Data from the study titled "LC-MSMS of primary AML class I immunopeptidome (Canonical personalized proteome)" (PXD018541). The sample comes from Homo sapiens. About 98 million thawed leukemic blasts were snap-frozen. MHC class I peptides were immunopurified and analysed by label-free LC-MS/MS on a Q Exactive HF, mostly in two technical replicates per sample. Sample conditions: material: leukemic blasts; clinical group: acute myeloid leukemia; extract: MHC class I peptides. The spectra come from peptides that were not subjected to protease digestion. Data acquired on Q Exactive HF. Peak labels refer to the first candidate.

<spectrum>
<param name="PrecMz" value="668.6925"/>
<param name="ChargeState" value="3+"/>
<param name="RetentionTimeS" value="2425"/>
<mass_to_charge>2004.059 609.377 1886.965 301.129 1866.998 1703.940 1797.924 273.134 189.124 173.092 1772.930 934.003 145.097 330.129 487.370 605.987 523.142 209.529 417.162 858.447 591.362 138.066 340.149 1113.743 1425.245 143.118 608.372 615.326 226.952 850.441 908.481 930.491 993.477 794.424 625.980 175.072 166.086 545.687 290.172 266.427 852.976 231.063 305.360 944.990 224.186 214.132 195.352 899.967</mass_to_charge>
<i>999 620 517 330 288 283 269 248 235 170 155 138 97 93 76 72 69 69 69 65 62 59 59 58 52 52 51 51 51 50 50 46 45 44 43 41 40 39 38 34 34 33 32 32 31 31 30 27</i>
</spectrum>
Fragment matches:
- y(2)+, 189.124
- a(2)+, 273.134
- y(3)+, 290.172
- b(2)+, 301.129
- b(15)-NH3++, 899.967
- b(15)++, 908.481
- y(16)++, 934.003
- y(15)+, 1703.940
- b(15)-H2O+, 1797.924
- y(16)+, 1866.998
- b(16)+, 1886.965
- p+, 2004.059
Best hit: HYNKRSTITSREIQTAV
Confidence in the match: 90%
Modified residues: none | Molecular formula: C85H142N28O28 | Theoretical neutral mass: 2003.0548 Da | Precursor mass error: +0.4 ppm | Share of listed intensity explained: 56% | Bond coverage: 5 of 16 | Neutral mass: 2003.056 Da | Order taken from the database: N3-Q14